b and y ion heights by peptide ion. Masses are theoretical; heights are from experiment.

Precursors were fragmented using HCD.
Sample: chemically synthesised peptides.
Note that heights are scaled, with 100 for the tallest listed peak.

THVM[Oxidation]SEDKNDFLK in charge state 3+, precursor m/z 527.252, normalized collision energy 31
147.113; 61.62% (y(1)+)
239.114; 100.00% (b(2)+)
260.197; 19.19% (y(2)+)
338.182; 35.35% (b(3)+)
382.719; 14.14% (y(6)++)
407.265; 23.23% (y(3)+)
440.232; 25.24% (y(7)++)
485.218; 14.14% (b(4)+)
522.292; 9.09% (y(4)+)
529.732; 4.04% (b(9)++)
548.269; 13.13% (y(9)++)
572.250; 8.08% (b(5)+)
587.246; 38.38% (b(10)++)
621.787; 22.22% (y(10)++)
636.335; 35.35% (y(5)+)
660.780; 12.12% (b(11)++)
671.321; 64.65% (y(11)++)
701.292; 10.10% (b(6)+)
717.322; 1.01% (b(12)++)
739.851; 8.08% (y(12)++)
764.430; 11.11% (y(6)+)
816.319; 15.15% (b(7)+)
879.457; 16.16% (y(7)+)
944.414; 2.02% (b(8)+)
1008.500; 2.02% (y(8)+)
1095.532; 18.18% (y(9)+)

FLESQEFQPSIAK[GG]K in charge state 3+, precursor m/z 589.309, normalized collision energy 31
147.113; 3.00% (y(1)+)
261.160; 12.00% (b(2)+)
379.232; 31.01% (y(6)++)
389.251; 11.00% (y(2)+)
390.202; 5.00% (b(3)+)
460.288; 18.01% (y(3)+)
477.234; 2.00% (b(4)+)
573.372; 10.00% (y(4)+)
581.317; 1.00% (y(9)++)
605.293; 5.00% (b(5)+)
660.404; 13.00% (y(5)+)
688.862; 1.00% (y(11)++)
734.336; 27.00% (b(6)+)
757.457; 100.00% (y(6)+)
881.404; 6.00% (b(7)+)
885.515; 2.00% (y(7)+)
1009.463; 2.00% (b(8)+)
1032.584; 3.00% (y(8)+)
1161.626; 2.00% (y(9)+)

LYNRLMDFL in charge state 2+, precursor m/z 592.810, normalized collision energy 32
132.102; 26.00% (y(1)+)
277.155; 4.00% (b(2)+)
279.170; 14.00% (y(2)+)
547.299; 12.00% (b(4)+)
660.383; 7.00% (b(5)+)
791.423; 16.00% (b(6)+)
906.450; 100.00% (b(7)+)
908.466; 39.99% (y(7)+)
1053.519; 22.00% (b(8)+)
1071.529; 20.00% (y(8)+)

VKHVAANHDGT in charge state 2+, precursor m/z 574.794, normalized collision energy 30
120.066; 11.00% (y(1)+)
228.171; 29.00% (b(2)+)
365.230; 15.00% (b(3)+)
429.173; 8.00% (y(4)+)
429.241; 7.00% (b(8)++)
461.212; 100.00% (y(9)++)
464.298; 14.00% (b(4)+)
486.754; 30.00% (b(9)++)
515.265; 54.98% (b(10)++)
525.260; 18.01% (y(10)++)
535.335; 7.00% (b(5)+)
543.216; 7.00% (y(5)+)
614.253; 11.00% (y(6)+)
685.290; 42.99% (y(7)+)
784.358; 35.01% (y(8)+)
921.417; 39.99% (y(9)+)

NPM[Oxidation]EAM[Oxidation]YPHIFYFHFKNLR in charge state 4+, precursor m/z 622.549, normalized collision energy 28
175.119; 6.25% (y(1)+)
212.103; 12.50% (b(2)+)
339.208; 31.25% (y(5)++)
402.246; 18.75% (y(3)+)
407.738; 12.50% (y(6)++)
507.942; 25.00% (y(11)+++)
530.341; 43.75% (y(4)+)
540.293; 37.50% (y(12)+++)
562.804; 12.50% (y(8)++)
594.647; 31.25% (y(13)+++)
636.338; 56.25% (y(9)++)
643.659; 62.50% (y(14)+++)
667.338; 87.50% (y(15)+++)
677.409; 81.25% (y(5)+)
692.880; 43.75% (y(10)++)
710.352; 81.25% (y(16)+++)
759.364; 56.25% (y(17)+++)
761.409; 37.50% (y(11)++)
791.715; 6.25% (y(18)+++)
809.936; 100.00% (y(12)++)
814.468; 50.00% (y(6)+)
891.467; 25.00% (y(13)++)
964.985; 12.50% (y(14)++)
1000.504; 12.50% (y(15)++)

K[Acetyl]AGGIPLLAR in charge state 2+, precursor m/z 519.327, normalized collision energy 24
175.119; 3.00% (y(1)+)
242.150; 42.99% (b(2)+)
246.156; 6.00% (y(2)+)
299.171; 10.00% (b(3)+)
356.193; 11.00% (b(4)+)
359.240; 3.00% (y(3)+)
469.277; 39.99% (b(5)+)
472.324; 2.00% (y(4)+)
569.377; 93.99% (y(5)+)
679.414; 2.00% (b(7)+)
682.461; 6.00% (y(6)+)
739.482; 11.00% (y(7)+)
792.498; 5.00% (b(8)+)
796.504; 100.00% (y(8)+)
863.535; 1.00% (b(9)+)
867.541; 22.00% (y(9)+)

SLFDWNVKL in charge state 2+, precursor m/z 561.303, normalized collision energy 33
132.102; 21.00% (y(1)+)
201.123; 73.00% (b(2)+)
260.197; 54.00% (y(2)+)
348.192; 3.00% (b(3)+)
359.265; 16.00% (y(3)+)
461.245; 5.00% (y(7)++)
463.219; 4.00% (b(4)+)
473.308; 18.01% (y(4)+)
659.388; 47.00% (y(5)+)
774.414; 49.00% (y(6)+)
921.483; 100.00% (y(7)+)
1034.567; 1.00% (y(8)+)